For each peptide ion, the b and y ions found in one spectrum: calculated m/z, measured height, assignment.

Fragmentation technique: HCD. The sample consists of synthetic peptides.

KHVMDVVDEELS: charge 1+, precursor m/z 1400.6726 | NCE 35
266.161 : 559 (b2) / 365.230 : 712 (b3) / 496.270 : 369 (b4) / 592.246 : 35 (y5) / 611.297 : 814 (b5) / 710.365 : 999 (b6) / 809.434 : 705 (b7) / 924.461 : 467 (b8) / 1036.450 : 40 (y9) / 1053.503 : 345 (b9) /
1182.546 : 498 (b10) / 1272.578 : 87 (y11) / 1295.630 : 298 (b11)

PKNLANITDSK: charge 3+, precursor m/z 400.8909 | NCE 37
147.113 : 246 (y1) / 225.613 : 5 (y4++) / 226.155 : 399 (b2) / 234.145 : 999 (y2) / 262.663 : 6 (b5++) / 319.685 : 10 (b6++) / 340.198 : 170 (b3) / 349.172 : 226 (y3) / 450.219 : 448 (y4) / 453.282 : 104 (b4) /
524.319 : 103 (b5) / 563.304 : 95 (y5) / 638.362 : 61 (b6) / 677.346 : 50 (y6) / 748.384 : 10 (y7) / 751.446 : 6 (b7)

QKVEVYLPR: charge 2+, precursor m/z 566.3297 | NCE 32
175.119 : 132 (y1) / 243.140 : 3 (b4++) / 257.161 : 52 (b2) / 272.172 : 304 (y2) / 324.197 : 6 (y5++) / 356.229 : 153 (b3) / 385.256 : 188 (y3) / 485.272 : 17 (b4) / 502.300 : 113 (y8++) / 548.319 : 736 (y4) /
584.340 : 7 (b5) / 647.388 : 511 (y5) / 776.430 : 842 (y6) / 860.488 : 7 (b7) / 875.499 : 999 (y7) / 957.540 : 3 (b8) / 1003.594 : 23 (y8)

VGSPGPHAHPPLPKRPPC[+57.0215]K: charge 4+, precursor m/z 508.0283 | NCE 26
147.113 : 81 (y1) / 157.097 : 147 (b2) / 244.129 : 81 (b3) / 397.234 : 92 (y10+++) / 420.709 : 25 (b9++) / 441.753 : 43 (y7++) / 544.637 : 122 (y14+++) / 563.644 : 143 (y15+++) / 595.347 : 200 (y10++) / 595.995 : 999 (y16+++) /
625.005 : 383 (y17+++) / 632.315 : 27 (b7) / 644.012 : 873 (y18+++) / 663.877 : 33 (y11++) / 699.395 : 32 (y12++) / 840.411 : 24 (b9) / 844.962 : 34 (y15++) / 882.498 : 53 (y7)

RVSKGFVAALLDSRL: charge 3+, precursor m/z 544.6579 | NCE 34
132.102 : 149 (y1) / 264.666 : 14 (b5++) / 288.203 : 14 (y2) / 302.177 : 17 (y5++) / 338.200 : 186 (b6++) / 343.209 : 35 (b3) / 358.719 : 23 (y6++) / 375.235 : 999 (y3) / 387.735 : 124 (b7++) / 423.253 : 149 (b8++) /
458.772 : 209 (b9++) / 471.304 : 182 (b4) / 490.262 : 533 (y4) / 515.314 : 95 (b10++) / 528.325 : 118 (b5) / 603.346 : 864 (y5) / 629.369 : 41 (b12++) / 675.394 : 220 (b6) / 716.430 : 589 (y6) / 774.462 : 117 (b7) /
787.467 : 643 (y7) / 845.499 : 88 (b8) / 858.504 : 756 (y8) / 916.536 : 85 (b9) / 1029.620 : 27 (b10)

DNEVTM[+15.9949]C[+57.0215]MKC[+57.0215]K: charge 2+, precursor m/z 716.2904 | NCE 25
147.113 : 143 (y1) / 230.077 : 367 (b2) / 307.143 : 444 (y2) / 359.120 : 862 (b3) / 435.238 : 180 (y3) / 458.188 : 272 (b4) / 537.234 : 262 (y8++) / 559.236 : 154 (b5) / 566.279 : 50 (y4) / 601.755 : 308 (y9++) /
643.238 : 37 (b10++) / 658.777 : 507 (y10++) / 726.310 : 153 (y5) / 866.302 : 54 (b7) / 873.345 : 194 (y6) / 974.393 : 999 (y7) / 997.342 : 43 (b8) / 1073.461 : 359 (y8) / 1202.504 : 49 (y9)

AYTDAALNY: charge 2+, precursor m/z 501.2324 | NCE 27
182.081 : 999 (y1) / 235.108 : 197 (b2) / 296.124 : 266 (y2) / 336.155 : 50 (b3) / 409.208 : 54 (y3) / 451.182 : 93 (b4) / 522.219 : 110 (b5) / 593.257 : 316 (b6) / 706.341 : 85 (b7)

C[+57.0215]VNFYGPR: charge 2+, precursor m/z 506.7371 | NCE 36
175.119 : 75 (y1) / 260.106 : 130 (b2) / 272.172 : 60 (y2) / 329.193 : 232 (y3) / 374.149 : 96 (b3) / 492.257 : 258 (y4) / 521.218 : 11 (b4) / 639.325 : 279 (y5) / 753.368 : 999 (y6) / 852.436 : 121 (y7)

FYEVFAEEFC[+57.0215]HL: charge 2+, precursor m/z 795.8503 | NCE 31
269.161 : 438 (y2) / 311.139 : 999 (b2) / 429.191 : 350 (y3) / 440.182 : 633 (b3) / 576.260 : 361 (y4) / 576.263 : 361 (y9++) / 705.302 : 171 (y5) / 834.345 : 265 (y6) / 905.382 : 451 (y7) / 1052.451 : 863 (y8) /
1151.519 : 206 (y9) / 1280.562 : 382 (y10)

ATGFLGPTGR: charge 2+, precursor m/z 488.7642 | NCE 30
173.092 : 189 (b2) / 175.119 : 67 (y1) / 230.114 : 31 (b3) / 232.140 : 17 (y2) / 244.135 : 21 (y5++) / 300.677 : 30 (y6++) / 374.211 : 66 (y7++) / 377.182 : 90 (b4) / 430.241 : 249 (y4) / 487.262 : 999 (y5) /
490.266 : 30 (b5) / 600.346 : 566 (y6) / 747.415 : 98 (y7) / 804.436 : 397 (y8)

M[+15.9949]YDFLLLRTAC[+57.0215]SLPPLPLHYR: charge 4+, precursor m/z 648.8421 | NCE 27
238.124 : 17 (y3++) / 311.106 : 85 (b2) / 343.193 : 232 (y5++) / 426.133 : 76 (b3) / 448.261 : 37 (y7++) / 475.241 : 40 (y3) / 496.787 : 999 (y8++) / 573.201 : 48 (b4) / 588.325 : 32 (y4) / 620.823 : 94 (b10++) /
636.361 : 29 (y16+++) / 674.056 : 24 (y17+++) / 676.861 : 17 (y11++) / 685.378 : 500 (y5) / 700.839 : 52 (b11++) / 744.355 : 132 (b12++) / 761.421 : 56 (y19+++) / 798.462 : 27 (y6) / 799.370 : 28 (b6) / 800.897 : 49 (b13++) /
895.515 : 239 (y7) / 897.496 : 32 (y15++) / 992.568 : 216 (y8) / 1240.639 : 21 (b10)

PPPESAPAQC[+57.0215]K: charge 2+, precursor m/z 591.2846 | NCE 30
147.113 : 89 (y1) / 195.113 : 80 (b2) / 307.143 : 104 (y2) / 494.232 : 200 (y9++) / 542.758 : 999 (y10++) / 579.277 : 40 (b6) / 603.292 : 102 (y5) / 761.361 : 65 (y7) / 875.426 : 43 (b9) / 890.404 : 37 (y8) /
987.456 : 266 (y9) / 1084.509 : 70 (y10)

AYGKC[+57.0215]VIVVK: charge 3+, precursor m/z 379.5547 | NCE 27
147.113 : 693 (y1) / 173.128 : 14 (y3++) / 229.670 : 25 (y4++) / 235.108 : 156 (b2) / 246.181 : 560 (y2) / 292.129 : 9 (b3) / 345.250 : 455 (y3) / 359.220 : 13 (y6++) / 420.224 : 21 (b4) / 423.267 : 170 (y7++) /
451.778 : 999 (y8++) / 458.334 : 302 (y4) / 533.310 : 519 (y9++) / 557.402 : 194 (y5) / 580.255 : 110 (b5) / 679.323 : 219 (b6) / 717.433 : 714 (y6) / 792.407 : 44 (b7) / 845.528 : 35 (y7) / 902.549 : 54 (y8)